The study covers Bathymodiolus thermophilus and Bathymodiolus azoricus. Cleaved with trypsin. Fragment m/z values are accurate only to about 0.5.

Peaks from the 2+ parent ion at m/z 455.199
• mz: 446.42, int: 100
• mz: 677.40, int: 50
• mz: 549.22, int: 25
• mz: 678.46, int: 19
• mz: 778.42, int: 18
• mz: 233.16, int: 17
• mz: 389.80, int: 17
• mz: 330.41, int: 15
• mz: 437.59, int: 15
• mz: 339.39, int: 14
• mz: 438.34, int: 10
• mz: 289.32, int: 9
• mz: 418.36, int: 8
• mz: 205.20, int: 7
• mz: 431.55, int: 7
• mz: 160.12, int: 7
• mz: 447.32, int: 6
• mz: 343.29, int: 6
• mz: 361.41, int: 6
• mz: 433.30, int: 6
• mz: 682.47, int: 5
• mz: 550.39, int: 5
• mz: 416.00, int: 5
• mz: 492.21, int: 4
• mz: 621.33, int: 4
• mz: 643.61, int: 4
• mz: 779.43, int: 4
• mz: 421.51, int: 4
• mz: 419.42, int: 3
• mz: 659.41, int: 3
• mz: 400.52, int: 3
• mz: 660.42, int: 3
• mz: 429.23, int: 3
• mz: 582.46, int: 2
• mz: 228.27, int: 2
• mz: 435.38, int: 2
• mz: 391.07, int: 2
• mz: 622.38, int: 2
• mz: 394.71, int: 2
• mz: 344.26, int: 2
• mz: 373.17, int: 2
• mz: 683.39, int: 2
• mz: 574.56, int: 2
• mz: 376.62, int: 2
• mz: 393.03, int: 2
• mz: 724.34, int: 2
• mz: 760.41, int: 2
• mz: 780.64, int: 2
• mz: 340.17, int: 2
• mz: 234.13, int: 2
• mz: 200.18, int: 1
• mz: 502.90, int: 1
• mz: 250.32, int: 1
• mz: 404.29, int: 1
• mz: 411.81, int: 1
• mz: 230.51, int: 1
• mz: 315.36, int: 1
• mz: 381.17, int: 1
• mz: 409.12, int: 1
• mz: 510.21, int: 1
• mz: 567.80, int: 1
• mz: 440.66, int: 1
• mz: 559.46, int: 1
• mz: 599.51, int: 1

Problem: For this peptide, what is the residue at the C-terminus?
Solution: R = arginine.

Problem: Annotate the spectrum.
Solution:
mz,ion
289.32,y2
418.36,y3
549.22,y4
677.40,y5
339.39,y5^2
778.42,y6
389.80,y6^2
233.16,b2
361.41,b3
492.21,b4
621.33,b5
659.41,y5-H2O
330.41,y5-H2O^2
343.29,b3-H2O
205.20,a2
446.42,parent-H2O^2
550.39,y4 isotope
622.38,b5 isotope
678.46,y5 isotope
779.43,y6 isotope

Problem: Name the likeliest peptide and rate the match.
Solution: MTQMENR, near certain

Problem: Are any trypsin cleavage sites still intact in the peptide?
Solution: Count: 0.